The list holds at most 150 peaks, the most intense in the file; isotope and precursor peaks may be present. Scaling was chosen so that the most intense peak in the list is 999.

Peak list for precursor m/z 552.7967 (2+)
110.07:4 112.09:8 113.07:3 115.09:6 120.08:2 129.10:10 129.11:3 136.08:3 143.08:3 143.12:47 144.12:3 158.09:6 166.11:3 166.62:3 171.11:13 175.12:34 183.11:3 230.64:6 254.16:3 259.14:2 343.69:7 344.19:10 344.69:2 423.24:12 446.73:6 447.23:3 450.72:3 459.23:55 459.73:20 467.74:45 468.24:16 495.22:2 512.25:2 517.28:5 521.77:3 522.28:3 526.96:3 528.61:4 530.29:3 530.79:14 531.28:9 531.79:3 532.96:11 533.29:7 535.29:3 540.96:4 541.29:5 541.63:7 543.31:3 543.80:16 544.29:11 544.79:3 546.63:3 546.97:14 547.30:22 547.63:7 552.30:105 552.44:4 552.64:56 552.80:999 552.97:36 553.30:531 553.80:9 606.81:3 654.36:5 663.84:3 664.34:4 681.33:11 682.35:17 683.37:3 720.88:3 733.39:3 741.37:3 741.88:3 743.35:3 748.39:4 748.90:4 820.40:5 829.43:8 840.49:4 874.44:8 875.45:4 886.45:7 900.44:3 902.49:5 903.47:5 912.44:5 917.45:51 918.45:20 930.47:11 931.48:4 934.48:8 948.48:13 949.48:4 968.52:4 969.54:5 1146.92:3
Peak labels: 112.09 (imm. R-NH3); 120.08 (imm. F); 129.11 (imm. R); 143.12 (a2); 144.12 (a2 iso1); 158.09 (y1-NH3); 171.11 (b2); 175.12 (y1); 254.16 (internal PR); 259.14 (y2-NH3); 423.24 (y3); 459.23 (y7-NH3(2+)); 459.73 (y7-NH3(2+) iso1); 467.74 (y7(2+)); 468.24 (y7(2+) iso1); 512.25 (internal PREE); 517.28 (y8(2+)); 543.80 (parent-H2O(2+)); 544.29 (parent-NH3(2+)); 544.79 (parent-NH3(2+) iso1); 552.80 (parent(2+)); 553.30 (parent(2+) iso1); 553.80 (parent(2+) iso2); 654.36 (a6); 664.34 (b6-H2O); 681.33 (y5); 682.35 (b6); 820.40 (y6-NH3); 829.43 (b7); 917.45 (y7-NH3); 918.45 (y7-NH3 iso1); 930.47 (b8); 931.48 (b8 iso1); 934.48 (y7)
Suggested sequence: AVPREEFTR
Est. probability: 99%
PTMs: none; Precursor mass error: +5.9 ppm; Bonds covered: 6 of 8; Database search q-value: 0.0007; Taxon: Acididesulfobacillus acetoxydans; Measured neutral mass: 1103.579 Da

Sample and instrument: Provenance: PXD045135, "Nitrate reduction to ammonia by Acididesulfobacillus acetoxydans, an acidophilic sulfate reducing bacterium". The origin of the sample is Acididesulfobacillus acetoxydans. Sample details: strain: DSM 29876; material: cells; medium: anoxic basal medium with glycerol and yeast extract; time: mid-exponential phase; treatment: sulfate as electron acceptor (20 mM sulfate). The peptides come from proteins digested with trypsin. The fragmentation method was HCD, and the measurements were made on Orbitrap Exploris 480.